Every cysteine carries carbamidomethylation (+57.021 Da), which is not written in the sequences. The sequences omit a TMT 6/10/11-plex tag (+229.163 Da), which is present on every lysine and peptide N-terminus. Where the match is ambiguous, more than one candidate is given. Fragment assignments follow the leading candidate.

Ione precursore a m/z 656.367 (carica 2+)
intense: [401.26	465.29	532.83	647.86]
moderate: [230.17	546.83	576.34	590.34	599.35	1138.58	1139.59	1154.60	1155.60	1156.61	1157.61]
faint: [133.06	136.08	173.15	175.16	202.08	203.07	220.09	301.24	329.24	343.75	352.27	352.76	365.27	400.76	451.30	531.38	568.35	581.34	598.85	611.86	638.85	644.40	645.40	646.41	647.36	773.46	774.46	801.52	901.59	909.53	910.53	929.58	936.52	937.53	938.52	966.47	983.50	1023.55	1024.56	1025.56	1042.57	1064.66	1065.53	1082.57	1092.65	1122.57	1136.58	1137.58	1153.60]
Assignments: 133.06 -> y1 +N, 220.09 -> y2 +S, 983.50 -> y6, 329.24 -> b1 +V, 801.52 -> b3 +KD, 929.58 -> b4 +Q, 465.29 -> b4²⁺, 1092.65 -> b5 +Y, 546.83 -> b5²⁺, 590.34 -> b6²⁺ +S, 203.07 -> y2-NH3, 966.47 -> y6-NH3, 581.34 -> b6-H2O²⁺, 301.24 -> a1, 901.59 -> a4, 1064.66 -> a5, 647.36 -> precursor-H2O²⁺, 647.86 -> precursor-NH3²⁺, 136.08 -> imm. Y, 230.17 -> cleaved tag
Possible identities:
1. VKDQYSN [95%]
Molecular formula: C52[13C]8H96N12[15N]2O18; Monoisotopic mass: 1310.7236 Da; Neutral mass: 1310.719 Da; Termini: one end was not made by the enzyme

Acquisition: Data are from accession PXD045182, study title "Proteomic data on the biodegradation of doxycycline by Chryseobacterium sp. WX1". The sample was prepared from Chryseobacterium sp. P567. Recorded for this sample: strain: WX1; material: cells; time: 24 h; medium: doxycycline degradation medium. Enzyme used for proteolysis: trypsin. Note that the data were acquired on Orbitrap Exploris 480 with HCD fragmentation.